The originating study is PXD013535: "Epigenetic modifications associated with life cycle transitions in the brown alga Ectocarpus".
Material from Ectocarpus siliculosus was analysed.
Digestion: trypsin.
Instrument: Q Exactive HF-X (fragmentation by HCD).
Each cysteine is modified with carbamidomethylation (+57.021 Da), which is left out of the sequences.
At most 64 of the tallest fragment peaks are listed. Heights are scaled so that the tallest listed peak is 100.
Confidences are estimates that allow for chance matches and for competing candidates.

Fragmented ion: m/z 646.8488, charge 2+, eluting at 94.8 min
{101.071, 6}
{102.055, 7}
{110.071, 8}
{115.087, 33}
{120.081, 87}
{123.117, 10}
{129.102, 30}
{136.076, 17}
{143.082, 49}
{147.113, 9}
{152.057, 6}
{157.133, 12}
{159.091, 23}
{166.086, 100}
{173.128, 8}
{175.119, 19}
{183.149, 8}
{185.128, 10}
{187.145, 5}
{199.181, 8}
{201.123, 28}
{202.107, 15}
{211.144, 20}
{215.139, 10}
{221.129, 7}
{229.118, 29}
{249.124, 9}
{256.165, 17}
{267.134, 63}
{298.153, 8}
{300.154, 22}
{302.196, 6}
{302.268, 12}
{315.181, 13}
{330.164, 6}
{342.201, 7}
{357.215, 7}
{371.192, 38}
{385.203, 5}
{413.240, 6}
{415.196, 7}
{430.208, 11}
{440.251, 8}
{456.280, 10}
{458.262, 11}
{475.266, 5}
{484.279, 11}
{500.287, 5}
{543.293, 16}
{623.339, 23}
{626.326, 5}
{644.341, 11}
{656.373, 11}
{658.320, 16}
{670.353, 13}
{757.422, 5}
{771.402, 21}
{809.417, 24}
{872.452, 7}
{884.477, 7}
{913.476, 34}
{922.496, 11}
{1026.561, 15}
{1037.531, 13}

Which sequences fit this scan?
AALDLWKDITF (0.99)

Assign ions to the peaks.
a2 115.087
imm(F) 120.081
b2 143.082
int(AL-CO) 157.133
imm(W) 159.091
y1 166.086
int(AL) 185.128
int(IT-CO) 187.145
int(LD-CO) 201.123
int(IT) 215.139
int(LD) 229.118
y2-H2O 249.124
b3 256.165
y2 267.134
int(ALD) 300.154
int(WK) 315.181
int(DIT) 330.164
int(LDL) 342.201
int(KDI) 357.215
b4 371.192
int(ALDL) 413.240
int(DLW) 415.196
int(WKD) 430.208
a5 456.280
int(KDIT) 458.262
b5 484.279
int(DLWK) 543.293
y5 623.339
b6 670.353
y6 809.417
b8 913.476
y7 922.496
b9 1026.561
y8 1037.531

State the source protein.
Ribulose bisphosphate carboxylase large chain (rbcL, P24313), residues 460 to 470.

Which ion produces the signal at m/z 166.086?
Ion y1 is the peak at m/z 166.086: the last residue (F), charge 1+.

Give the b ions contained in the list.
b2, b3, b4, b5, b6, b8 and b9.